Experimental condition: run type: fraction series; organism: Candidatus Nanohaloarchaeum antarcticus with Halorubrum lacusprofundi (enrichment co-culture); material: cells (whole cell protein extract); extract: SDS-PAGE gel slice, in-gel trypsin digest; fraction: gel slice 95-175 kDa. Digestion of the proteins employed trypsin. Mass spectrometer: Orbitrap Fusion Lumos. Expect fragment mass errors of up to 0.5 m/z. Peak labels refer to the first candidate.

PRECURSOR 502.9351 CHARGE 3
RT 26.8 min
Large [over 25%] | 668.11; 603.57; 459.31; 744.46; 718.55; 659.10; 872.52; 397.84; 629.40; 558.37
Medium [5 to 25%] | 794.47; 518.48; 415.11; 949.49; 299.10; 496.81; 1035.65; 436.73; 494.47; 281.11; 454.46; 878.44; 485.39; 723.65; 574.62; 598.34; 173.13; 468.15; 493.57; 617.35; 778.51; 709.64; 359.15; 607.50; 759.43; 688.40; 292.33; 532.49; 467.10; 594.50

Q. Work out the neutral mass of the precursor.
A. Multiplying (m/z − 1.00728) by 3 gives a neutral mass of 1505.783 Da.

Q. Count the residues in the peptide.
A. Number of residues: 14.

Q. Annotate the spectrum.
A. {"y(4)": 459.31, "y(5) +V": 558.37, "y(6) +A": 629.40, "y(7) +D": 744.46, "y(8) +K": 872.52, "y(8)++": 436.73, "y(9) +Y": 1035.65, "y(9)++": 518.48, "y(11)++ +GL": 603.57, "y(12)++ +E": 668.11, "y(13)++ +T": 718.55, "b(2) +AT": 173.13, "b(4) +EG": 359.15, "b(8)": 878.44, "b(9) +A": 949.49, "y(11)-H2O++": 594.50, "y(12)-H2O++": 659.10, "y(13)-H2O++": 709.64, "b(12)++ or b(6)-H2O": 617.35}

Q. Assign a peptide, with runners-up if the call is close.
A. ATEGLYKDAVGQVR, probability 99%

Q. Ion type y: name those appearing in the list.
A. y4, y5, y6, y7, y8, y9, y11, y12 and y13.